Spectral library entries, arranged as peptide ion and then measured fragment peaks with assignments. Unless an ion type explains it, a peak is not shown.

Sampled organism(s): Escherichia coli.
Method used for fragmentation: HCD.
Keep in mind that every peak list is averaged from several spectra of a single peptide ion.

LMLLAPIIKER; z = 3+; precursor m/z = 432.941
104.054	14	immonium M
141.103	6	internal AP-CO
157.135	9	internal LA-CO
169.100	9	internal AP
175.120	21	y1+
183.151	28	internal PI-CO
185.130	6	internal LA
211.146	16	internal PI
217.138	100	a2+
245.134	43	b2+
298.215	7	internal LLA
304.164	4	y2+
324.230	3	internal PII
329.719	4	y5++
358.218	10	b3+
378.245	100	y6++
404.759	3	y7-H2O++
413.764	36	y7++
470.306	7	y8++
526.849	6	y9++
545.345	35	y4+
658.429	17	y5+
738.456	4	y6-NH3+
755.482	82	y6+
826.520	40	y7+
939.605	15	y8+
Probability: 99%

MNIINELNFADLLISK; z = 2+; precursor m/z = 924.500
129.102	12	y1-H2O+
130.086	6	y1-NH3+
147.113	9	y1+
218.096	5	a2+
229.064	11	b2-NH3+
234.145	17	y2+
246.090	100	b2+
300.155	6	internal ADL
331.179	4	a3+
334.140	4	internal FAD
342.202	4	internal DLL
347.229	7	y3+
359.175	28	b3+
448.181	5	internal NFAD
460.312	6	y4+
573.396	6	y5+
759.460	4	y7+
1020.576	5	y9+
1133.655	4	y10+
1376.740	7	y12+
Probability: 99%

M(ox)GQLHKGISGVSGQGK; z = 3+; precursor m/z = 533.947
110.072	26	immonium H
129.102	100	y1-H2O+
130.087	29	y1-NH3+
147.113	44	y1+
204.135	32	y2+
333.123	14	b3+
389.215	21	y4+
476.247	78	y5+
509.287	27	y11++
512.615	65	prec-CH4SO+++
577.819	30	y12++
632.336	58	y7+
719.371	94	y8+
726.899	33	y15++
889.474	31	y10+
Probability: 99%

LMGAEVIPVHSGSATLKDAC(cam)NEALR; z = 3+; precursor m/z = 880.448
102.055	15	immonium E
104.052	14	immonium M
110.071	100	immonium H
133.042	15	immonium C(cam)
158.091	10	y1-NH3+
175.118	39	y1+
217.136	44	a2+
245.131	13	b2+
258.107	43	internal GAE
260.104	16	internal MGA
300.153	12	internal AEV
302.152	18	b3+
334.186	15	internal PVH
357.175	24	internal GAEV
389.147	23	internal MGAE
502.229	17	b5+
796.881	11	y15++
833.388	51	y7+
856.409	18	y16-H2O++
865.412	47	y16++
948.413	31	y8+
954.463	16	y18-H2O++
963.472	53	y18++
1076.509	19	y9+
1189.584	10	y10+
1290.649	13	y11+
1592.767	20	y15+
1593.746	11	y15+ 13C
Probability: 99%